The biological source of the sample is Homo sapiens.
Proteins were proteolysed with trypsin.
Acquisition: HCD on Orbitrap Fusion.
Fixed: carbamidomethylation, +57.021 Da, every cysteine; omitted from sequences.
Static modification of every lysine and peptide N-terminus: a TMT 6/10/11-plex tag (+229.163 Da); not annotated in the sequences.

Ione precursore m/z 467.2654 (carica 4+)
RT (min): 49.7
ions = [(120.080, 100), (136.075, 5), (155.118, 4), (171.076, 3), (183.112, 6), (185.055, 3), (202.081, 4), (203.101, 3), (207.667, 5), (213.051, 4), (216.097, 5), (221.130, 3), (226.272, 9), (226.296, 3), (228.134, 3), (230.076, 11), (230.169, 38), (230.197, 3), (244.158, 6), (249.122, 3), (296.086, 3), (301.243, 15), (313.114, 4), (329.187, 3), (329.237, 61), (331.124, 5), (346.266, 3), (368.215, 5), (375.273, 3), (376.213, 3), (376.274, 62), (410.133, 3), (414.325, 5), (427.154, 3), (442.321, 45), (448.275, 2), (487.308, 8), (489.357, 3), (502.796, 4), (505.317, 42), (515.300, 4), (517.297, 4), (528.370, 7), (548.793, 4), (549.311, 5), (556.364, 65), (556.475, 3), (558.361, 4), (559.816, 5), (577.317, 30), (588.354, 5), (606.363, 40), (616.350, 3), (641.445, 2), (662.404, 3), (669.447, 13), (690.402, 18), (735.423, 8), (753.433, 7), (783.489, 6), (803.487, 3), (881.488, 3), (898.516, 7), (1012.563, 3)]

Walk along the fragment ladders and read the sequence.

The precursor m/z of 467.2654 at charge 4+ translates to a neutral mass of 1865.032 Da.

y series, reading in from the C-terminus, initial value water plus a proton (19.018):
y1 376.274: +357.256 = K(+229.16)
y2 505.317: +129.043 = E
y3 606.363: +101.046 = T
y4 753.433: +147.070 = F
Between the last y ion and the whole peptide (MH+): 1112.61 = a gap, left open

The b ions, taken from the N-terminus, build up from a proton (1.007):
b1 329.237: +328.230 = V with the terminal +229.16
b2 442.321: +113.084 = L/I
b3 556.364: +114.043 = N
b4 669.447: +113.083 = L/I
b5 783.489: +114.042 = N
b6 898.516: +115.027 = D
b7 1012.563: +114.047 = N

Given the precursor mass, the b ion at 1012.563 and the y ion at 753.433 break bonds that are 101.05 apart: T

Calculated mass 1865.030 Da; matched peptide VINLNDNTFTEK. The ladders do not distinguish L from I.

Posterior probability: 0.99
Peak labels: immonium F at 120.080; b3+ at 556.364; y1+ at 376.274; b1+ at 329.237; b2+ at 442.321; y2+ at 505.317; y3+ at 606.363; intact tag at 230.169; a1+ at 301.243; b4+ at 669.447; int ND at 230.076; y2-H2O+ at 487.308; y4-H2O+ at 735.423; a3+ at 528.370; y4+ at 753.433; b6+ at 898.516; y2-H2O++ at 244.158; b5+ at 783.489; int NT at 216.097; a2+ at 414.325; y3-H2O+ at 588.354; int DNT at 331.124; y4-H2O++ at 368.215; int DNT-H2O at 313.114; int ND-CO at 202.081; int IN at 228.134; int TF-CO at 221.130; b7+ at 1012.563; b6-NH3+ at 881.488; int TF at 249.122